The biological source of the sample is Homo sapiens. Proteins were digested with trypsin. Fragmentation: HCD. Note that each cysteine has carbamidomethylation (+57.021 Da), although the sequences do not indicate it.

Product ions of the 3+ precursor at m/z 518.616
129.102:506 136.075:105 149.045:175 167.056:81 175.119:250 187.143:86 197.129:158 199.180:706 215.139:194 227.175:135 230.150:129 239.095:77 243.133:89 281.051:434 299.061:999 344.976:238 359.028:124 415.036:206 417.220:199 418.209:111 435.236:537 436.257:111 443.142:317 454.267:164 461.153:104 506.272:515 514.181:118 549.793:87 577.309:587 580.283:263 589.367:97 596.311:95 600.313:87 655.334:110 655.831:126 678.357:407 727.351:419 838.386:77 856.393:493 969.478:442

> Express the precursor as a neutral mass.
Neutral mass: 1552.826 Da; formula: (m/z − 1.00728) × 3.

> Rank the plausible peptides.
LLETKLQ[+0.9840]FYQNR
Estimated confidence: 0.99
Lower-ranked matches: -

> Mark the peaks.
136.075 (immonium Y), 175.119 (y1), 199.180 (a2), 227.175 (b2), 417.220 (y3), 580.283 (y4), 655.334 (y10-H2O++), 655.831 (y10-H2O++ iso1), 727.351 (y5), 856.393 (y6), 969.478 (y7)

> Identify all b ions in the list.
b2.

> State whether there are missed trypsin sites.
Yes; the enzyme missed 1, after K5.

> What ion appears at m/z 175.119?
m/z 175.119 is identified as y1, representing the last residue (R), charge 1+.

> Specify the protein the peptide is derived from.
Keratin, type II cuticular Hb3 (KRT83, P78385), residues 138 to 149 (shared; other genes: 2).